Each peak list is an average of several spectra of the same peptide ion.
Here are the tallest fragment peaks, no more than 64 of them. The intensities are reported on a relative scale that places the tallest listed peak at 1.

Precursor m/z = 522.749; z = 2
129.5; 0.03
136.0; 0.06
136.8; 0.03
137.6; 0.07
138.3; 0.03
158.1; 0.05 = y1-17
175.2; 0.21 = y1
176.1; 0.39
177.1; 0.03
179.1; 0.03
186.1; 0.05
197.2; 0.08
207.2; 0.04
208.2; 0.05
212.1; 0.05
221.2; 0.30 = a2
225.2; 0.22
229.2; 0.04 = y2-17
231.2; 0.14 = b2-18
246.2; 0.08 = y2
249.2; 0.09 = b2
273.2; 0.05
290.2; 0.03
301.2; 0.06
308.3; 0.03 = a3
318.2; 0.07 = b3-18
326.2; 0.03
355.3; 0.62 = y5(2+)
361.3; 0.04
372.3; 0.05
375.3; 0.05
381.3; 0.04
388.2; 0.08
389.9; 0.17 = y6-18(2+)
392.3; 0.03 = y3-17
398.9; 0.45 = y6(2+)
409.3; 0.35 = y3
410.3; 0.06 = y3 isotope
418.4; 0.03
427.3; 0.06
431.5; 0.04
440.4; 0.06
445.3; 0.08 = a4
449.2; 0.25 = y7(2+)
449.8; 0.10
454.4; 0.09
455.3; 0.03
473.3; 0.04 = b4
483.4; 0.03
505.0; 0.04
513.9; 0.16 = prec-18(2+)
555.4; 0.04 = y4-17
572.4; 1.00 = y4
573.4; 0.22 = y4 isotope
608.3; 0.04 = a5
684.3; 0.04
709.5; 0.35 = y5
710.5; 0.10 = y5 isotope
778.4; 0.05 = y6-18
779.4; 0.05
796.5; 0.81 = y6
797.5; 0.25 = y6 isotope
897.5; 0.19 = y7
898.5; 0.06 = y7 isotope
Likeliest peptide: FTSHYYAR (confidence 99%)
PTMs: none; Elemental formula: C49H65N13O13; Monoisotopic mass: 1043.4825 Da; Explained intensity: 74%; Bonds covered: 7 of 7; Residues whose order the peaks leave open: none

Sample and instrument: The sample under study is from Zea mays. Fragmentation = HCD. Fragment masses are of low resolution, good to about 0.5 m/z.